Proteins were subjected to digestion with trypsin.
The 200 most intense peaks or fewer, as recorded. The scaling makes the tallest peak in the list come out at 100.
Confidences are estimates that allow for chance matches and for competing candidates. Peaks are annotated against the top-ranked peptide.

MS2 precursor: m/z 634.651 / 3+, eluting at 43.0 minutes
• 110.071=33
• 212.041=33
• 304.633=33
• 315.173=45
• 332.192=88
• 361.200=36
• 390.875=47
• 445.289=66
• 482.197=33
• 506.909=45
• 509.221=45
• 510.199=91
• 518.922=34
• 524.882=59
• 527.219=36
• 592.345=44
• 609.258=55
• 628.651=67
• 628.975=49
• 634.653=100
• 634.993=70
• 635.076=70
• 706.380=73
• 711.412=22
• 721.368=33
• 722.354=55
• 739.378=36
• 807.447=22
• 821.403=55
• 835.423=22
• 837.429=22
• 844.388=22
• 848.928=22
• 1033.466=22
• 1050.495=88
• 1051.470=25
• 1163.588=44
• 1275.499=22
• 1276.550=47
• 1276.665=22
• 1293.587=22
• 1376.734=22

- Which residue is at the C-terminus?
  It is lysine (K).

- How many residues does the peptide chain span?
  17 amino acid residues.

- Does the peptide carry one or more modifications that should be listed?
  Nope.

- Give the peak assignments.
  - 332.192: y3 +QGK
- 592.345: y5 +FL
- 706.380: y6 +N
- 821.403: y7 +D
- 1050.495: y9 +ND
- 1163.588: y10 +I
- 1276.665: y11 +I
- 527.219: b5
- 739.378: b7 +VI
- 1033.466: y9-17
- 510.199: b5-17
- 609.258: b6-17
- 721.368: b7-18
- 722.354: b7-17
- 835.423: b8-17
- 1293.587: b12-17
- 628.651: p-18^3
- 628.975: p-17^3
- 634.653: p^3
- 110.071: imm. H
- 634.993: p^3 M+1

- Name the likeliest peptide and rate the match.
  QSSSHVIINDDNFLQGK
Certainty: very high, 99%
Next best: none close

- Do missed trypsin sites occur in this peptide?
  None were missed.

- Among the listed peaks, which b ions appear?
  b5 and b7.